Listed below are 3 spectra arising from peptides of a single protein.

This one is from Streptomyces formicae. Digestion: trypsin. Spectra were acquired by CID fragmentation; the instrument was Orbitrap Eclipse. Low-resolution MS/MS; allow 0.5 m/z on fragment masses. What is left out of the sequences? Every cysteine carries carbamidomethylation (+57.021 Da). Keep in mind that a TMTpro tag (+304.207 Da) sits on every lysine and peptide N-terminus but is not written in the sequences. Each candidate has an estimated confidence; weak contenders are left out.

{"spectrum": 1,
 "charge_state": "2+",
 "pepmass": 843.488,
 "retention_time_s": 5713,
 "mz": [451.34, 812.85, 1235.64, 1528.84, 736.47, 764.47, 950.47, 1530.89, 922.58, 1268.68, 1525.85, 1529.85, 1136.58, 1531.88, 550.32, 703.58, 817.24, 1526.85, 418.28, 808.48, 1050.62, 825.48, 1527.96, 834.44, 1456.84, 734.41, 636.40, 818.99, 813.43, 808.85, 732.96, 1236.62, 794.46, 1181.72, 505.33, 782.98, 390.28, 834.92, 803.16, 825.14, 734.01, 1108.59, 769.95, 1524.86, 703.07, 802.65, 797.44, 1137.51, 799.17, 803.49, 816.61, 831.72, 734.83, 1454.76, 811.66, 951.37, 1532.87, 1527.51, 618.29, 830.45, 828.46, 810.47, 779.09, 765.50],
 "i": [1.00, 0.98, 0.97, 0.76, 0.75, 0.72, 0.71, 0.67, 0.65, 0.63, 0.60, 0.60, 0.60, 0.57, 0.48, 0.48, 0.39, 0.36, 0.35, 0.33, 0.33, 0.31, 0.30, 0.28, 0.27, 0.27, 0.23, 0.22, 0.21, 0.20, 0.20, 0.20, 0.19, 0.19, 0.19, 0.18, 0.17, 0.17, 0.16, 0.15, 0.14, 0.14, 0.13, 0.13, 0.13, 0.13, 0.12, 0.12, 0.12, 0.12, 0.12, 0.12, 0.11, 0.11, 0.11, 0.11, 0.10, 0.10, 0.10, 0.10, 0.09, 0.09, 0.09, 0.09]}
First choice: LSMQWWVK (near certain, 99%)
Assigned peaks:
  390.28 a1
  418.28 b1
  451.34 y1
  505.33 b2
  550.32 y2
  618.29 b3-H2O
  636.40 b3
  736.47 y3
  764.47 b4
  765.50 b4 iso1
  834.44 parent-H2O²⁺
  922.58 y4
  950.47 b5
  951.37 b5 iso1
  1050.62 y5
  1108.59 a6
  1136.58 b6
  1137.51 b6 iso1
  1181.72 y6
  1235.64 b7
  1236.62 b7 iso1
  1268.68 y7

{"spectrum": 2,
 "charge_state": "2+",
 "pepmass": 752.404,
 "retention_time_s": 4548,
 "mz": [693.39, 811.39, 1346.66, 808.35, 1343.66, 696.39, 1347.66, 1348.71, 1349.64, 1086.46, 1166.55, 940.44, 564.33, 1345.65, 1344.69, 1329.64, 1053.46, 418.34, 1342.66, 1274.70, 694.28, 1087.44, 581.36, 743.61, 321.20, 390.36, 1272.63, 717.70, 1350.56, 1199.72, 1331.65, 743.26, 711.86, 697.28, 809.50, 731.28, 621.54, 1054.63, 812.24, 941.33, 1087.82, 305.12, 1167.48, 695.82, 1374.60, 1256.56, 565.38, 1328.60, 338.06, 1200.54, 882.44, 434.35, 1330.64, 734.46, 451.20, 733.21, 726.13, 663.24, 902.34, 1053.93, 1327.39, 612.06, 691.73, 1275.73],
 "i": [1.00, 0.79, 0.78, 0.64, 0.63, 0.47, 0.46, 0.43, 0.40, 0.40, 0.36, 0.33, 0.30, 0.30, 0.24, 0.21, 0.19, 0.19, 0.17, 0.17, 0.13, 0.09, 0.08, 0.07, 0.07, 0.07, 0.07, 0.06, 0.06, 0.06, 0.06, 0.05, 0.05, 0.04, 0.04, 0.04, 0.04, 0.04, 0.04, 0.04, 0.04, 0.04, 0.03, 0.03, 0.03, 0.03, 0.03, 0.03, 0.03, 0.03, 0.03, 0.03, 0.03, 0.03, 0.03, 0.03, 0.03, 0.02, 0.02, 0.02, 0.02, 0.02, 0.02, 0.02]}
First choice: LYDDELIYR (near certain, 99%)
Assigned peaks:
  321.20 y2-NH3
  390.36 a1
  418.34 b1
  451.20 y3
  564.33 y4
  565.38 y4 iso1
  581.36 b2
  693.39 y5
  694.28 y5 iso1
  696.39 b3
  697.28 b3 iso1
  808.35 y6
  809.50 y6 iso1
  811.39 b4
  812.24 b4 iso1
  940.44 b5
  941.33 b5 iso1
  1053.46 b6
  1086.46 y8
  1087.44 y8 iso1
  1166.55 b7
  1167.48 b7 iso1
  1329.64 b8
  1330.64 b8 iso1

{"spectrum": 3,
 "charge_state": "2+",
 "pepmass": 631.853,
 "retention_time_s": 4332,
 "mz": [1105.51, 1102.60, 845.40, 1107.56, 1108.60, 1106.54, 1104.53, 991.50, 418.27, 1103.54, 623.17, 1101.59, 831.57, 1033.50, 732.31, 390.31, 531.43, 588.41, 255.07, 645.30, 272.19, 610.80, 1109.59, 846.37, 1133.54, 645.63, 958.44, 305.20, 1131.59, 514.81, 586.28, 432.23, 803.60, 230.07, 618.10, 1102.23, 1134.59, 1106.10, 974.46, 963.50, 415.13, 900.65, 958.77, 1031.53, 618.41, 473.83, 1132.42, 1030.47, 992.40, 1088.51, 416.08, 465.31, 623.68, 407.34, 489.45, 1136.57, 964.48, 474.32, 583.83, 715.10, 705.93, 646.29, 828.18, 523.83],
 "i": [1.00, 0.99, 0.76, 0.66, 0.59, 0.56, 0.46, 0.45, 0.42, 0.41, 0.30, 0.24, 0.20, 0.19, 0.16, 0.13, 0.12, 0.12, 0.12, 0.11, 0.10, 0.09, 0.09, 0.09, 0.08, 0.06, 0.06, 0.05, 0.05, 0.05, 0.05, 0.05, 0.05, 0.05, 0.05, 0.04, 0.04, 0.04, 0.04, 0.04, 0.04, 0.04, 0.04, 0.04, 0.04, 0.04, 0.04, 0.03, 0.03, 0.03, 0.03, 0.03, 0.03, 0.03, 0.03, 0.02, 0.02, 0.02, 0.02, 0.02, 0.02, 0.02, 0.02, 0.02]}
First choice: IINWCPR (near certain, 99%)
Assigned peaks:
  255.07 y2-NH3
  272.19 y2
  390.31 a1
  415.13 y3-NH3
  418.27 b1
  432.23 y3
  531.43 b2
  618.41 y4
  623.17 parent-H2O²⁺
  645.30 b3
  732.31 y5
  803.60 a4
  831.57 b4
  845.40 y6
  846.37 y6 iso1
  963.50 a5
  974.46 b5-NH3
  991.50 b5
  992.40 b5 iso1
  1088.51 b6

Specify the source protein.
Valine--tRNA ligase (valS, A0ABY3WR93).

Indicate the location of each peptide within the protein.
LYDDELIYR (173-181), IINWCPR (185-191), LSMQWWVK (368-375).

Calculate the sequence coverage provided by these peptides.
3% of the sequence (24 out of 876 residues).